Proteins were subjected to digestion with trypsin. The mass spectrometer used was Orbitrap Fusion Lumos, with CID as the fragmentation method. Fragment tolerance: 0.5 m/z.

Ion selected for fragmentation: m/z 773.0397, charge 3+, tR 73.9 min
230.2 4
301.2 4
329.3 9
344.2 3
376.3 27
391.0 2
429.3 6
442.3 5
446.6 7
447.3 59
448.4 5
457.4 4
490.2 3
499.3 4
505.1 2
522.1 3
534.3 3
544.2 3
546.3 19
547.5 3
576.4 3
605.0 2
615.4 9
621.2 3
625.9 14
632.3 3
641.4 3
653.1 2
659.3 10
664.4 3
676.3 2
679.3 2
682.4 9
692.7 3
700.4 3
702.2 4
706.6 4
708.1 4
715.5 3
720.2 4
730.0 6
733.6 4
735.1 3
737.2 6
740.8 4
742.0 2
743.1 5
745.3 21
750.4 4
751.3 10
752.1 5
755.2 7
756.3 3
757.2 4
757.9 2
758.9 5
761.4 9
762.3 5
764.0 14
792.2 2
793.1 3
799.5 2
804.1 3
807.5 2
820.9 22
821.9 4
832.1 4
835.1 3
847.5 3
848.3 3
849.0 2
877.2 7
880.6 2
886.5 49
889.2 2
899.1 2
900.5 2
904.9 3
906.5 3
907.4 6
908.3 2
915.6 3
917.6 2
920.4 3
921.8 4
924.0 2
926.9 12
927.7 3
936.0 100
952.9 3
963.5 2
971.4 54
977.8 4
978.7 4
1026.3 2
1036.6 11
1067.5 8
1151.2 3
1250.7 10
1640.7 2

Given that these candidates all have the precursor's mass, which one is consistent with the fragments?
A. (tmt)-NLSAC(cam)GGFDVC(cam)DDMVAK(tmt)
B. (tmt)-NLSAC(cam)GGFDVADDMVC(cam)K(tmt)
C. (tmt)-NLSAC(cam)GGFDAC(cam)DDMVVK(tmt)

(tmt)-NLSAC(cam)GGFDVC(cam)DDMVAK(tmt) (A).

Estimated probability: 0.99
Annotated peaks: 344.2: b1, 376.3: y1, 447.3: y2, 448.4: y2 13C, 457.4: b2, 534.3: y7^2+, 546.3: y3, 547.5: y3 13C, 576.4: b9^2+, 615.4: b4, 625.9: b10^2+, 641.4: y9^2+, 820.9: b13^2+, 886.5: b14^2+, 907.4: y6, 908.3: y6 13C, 926.9: b15-H2O^2+, 936.0: b15^2+, 971.4: b16^2+, 1036.6: b8, 1067.5: y7, 1250.7: b10, 1640.7: b13